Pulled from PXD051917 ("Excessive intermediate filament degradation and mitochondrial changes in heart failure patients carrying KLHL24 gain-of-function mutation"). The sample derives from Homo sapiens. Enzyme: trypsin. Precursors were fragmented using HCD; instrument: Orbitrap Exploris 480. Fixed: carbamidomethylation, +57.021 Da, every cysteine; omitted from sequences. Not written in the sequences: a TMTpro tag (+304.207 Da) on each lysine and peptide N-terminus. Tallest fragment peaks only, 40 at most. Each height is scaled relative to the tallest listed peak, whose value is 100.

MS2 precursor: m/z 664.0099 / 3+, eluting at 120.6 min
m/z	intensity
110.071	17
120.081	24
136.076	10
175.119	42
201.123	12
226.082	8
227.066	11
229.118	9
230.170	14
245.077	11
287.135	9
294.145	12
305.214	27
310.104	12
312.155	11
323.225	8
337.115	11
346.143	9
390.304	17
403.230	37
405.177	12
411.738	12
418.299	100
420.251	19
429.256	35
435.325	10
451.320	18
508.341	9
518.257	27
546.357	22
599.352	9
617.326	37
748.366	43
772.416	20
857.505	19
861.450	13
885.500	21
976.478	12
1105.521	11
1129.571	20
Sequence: LQN[-17.0265]EIEDLMVDVER 0.75; else something unlisted 0.25
Observed mass: 1989.008 Da
Assignments:
y1 175.119
y3 403.230
y4 518.257
y5 617.326
y6 748.366
y7 861.450
y8 976.478
y9 1105.521
b1 418.299
b2 546.357
b4 772.416
b5 885.500
b7 1129.571
y2-NH3 287.135
a1 390.304
a5 857.505
internal DL-CO 201.123
internal QN[-17.0265] 226.082
internal N[-17.0265]E 227.066
internal DL 229.118
internal ED 245.077
internal MVD 346.143
intact tag 305.214